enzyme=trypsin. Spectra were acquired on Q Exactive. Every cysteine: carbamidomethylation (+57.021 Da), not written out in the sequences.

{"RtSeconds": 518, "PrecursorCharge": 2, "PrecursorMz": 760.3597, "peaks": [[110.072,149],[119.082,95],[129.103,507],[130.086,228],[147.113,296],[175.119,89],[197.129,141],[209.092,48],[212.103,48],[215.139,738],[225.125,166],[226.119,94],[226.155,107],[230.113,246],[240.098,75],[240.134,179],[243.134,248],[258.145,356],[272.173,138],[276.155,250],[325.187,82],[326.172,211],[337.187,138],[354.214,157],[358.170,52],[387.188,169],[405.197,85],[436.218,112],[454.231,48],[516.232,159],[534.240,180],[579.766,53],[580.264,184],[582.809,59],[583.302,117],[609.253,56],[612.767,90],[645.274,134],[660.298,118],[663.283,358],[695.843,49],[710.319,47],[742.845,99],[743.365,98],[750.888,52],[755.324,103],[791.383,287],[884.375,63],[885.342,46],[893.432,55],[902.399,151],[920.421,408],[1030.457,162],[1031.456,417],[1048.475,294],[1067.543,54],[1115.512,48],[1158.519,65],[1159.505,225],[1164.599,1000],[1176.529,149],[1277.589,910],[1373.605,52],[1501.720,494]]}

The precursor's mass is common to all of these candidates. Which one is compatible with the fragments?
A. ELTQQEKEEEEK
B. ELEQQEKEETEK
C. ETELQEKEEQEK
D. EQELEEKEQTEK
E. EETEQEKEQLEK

ELTQQEKEEEEK (A).

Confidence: 0.99
Peak assignments:
mz,ion
129.103,y1-H2O
130.086,y1-NH3
147.113,y1
212.103,internal TQ-H2O
215.139,a2
225.125,b2-H2O
230.113,internal TQ
243.134,b2
258.145,y2-H2O
276.155,y2
326.172,b3-H2O
358.170,internal TQQ
387.188,y3-H2O
405.197,y3
454.231,b4-H2O
516.232,y4-H2O
534.240,y4
579.766,y9-H2O^2
580.264,y9-NH3^2
645.274,y5-H2O
663.283,y5
695.843,y11^2
791.383,y6
902.399,y7-H2O
920.421,y7
1030.457,y8-H2O
1031.456,y8-NH3
1048.475,y8
1115.512,b9
1158.519,y9-H2O
1159.505,y9-NH3
1176.529,y9
1277.589,y10
1373.605,b11